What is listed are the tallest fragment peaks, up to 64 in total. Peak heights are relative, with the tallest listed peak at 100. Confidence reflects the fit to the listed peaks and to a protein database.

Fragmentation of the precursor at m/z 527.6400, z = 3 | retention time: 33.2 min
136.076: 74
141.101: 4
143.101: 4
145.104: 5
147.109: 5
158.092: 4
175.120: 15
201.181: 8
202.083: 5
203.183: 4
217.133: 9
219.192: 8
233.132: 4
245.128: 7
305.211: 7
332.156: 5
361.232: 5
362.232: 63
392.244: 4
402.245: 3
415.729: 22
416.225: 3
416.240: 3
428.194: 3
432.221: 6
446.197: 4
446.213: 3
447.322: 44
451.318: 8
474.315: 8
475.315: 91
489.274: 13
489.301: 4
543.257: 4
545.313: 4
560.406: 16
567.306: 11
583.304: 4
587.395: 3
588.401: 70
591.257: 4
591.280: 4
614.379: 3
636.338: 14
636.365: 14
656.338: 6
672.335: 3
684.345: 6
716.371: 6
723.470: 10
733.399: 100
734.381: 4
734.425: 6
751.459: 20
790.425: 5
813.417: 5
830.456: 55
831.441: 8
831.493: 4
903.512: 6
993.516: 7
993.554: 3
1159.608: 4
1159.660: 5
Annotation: {"y1 +R": 175.12, "y3 +NI": 402.25, "y4 +S": 489.27, "y5 +F": 636.34, "y6 +P": 733.40, "y7 +P": 830.46, "y7++": 415.73, "y8 +Y": 993.52, "b1 +(+304.21)-G": 362.23, "b2 +L": 475.32, "b3 +I": 588.40, "b4 +Y": 751.46, "y1-NH3": 158.09, "y6-NH3": 716.37, "y7-NH3": 813.42, "a2": 447.32, "a3": 560.41, "a4": 723.47, "SN internal": 202.08, "PF-CO internal": 217.13, "PF internal": 245.13, "PPFSN internal": 543.26, "PPFSNI internal": 656.34, "Imm-Y": 136.08, "tag ion": 305.21}
Candidates, best first:
1) (+304.21)-GLIYPPFSNIR (prob. 99%)
Modifications: an iTRAQ 8-plex tag on the N-terminus | Elemental formula: C68[13C]7H117N18[15N]O18 | Monoisotopic mass: 1579.9029 Da | Share of listed intensity explained: 77% | Cleavages seen: 9 of 10 | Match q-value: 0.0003 | Measured neutral mass: 1579.898 Da | Order not fixed by the main ion series: N9-I10

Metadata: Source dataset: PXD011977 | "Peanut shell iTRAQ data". The specimen is from Arachis hypogaea. Sample details: run type: fraction series; material: shell; extract: high-pH reversed-phase peptide fraction; itraq channels: mixed treatment conditions. Enzyme: trypsin. Measurements were performed with TripleTOF 5600 as the instrument.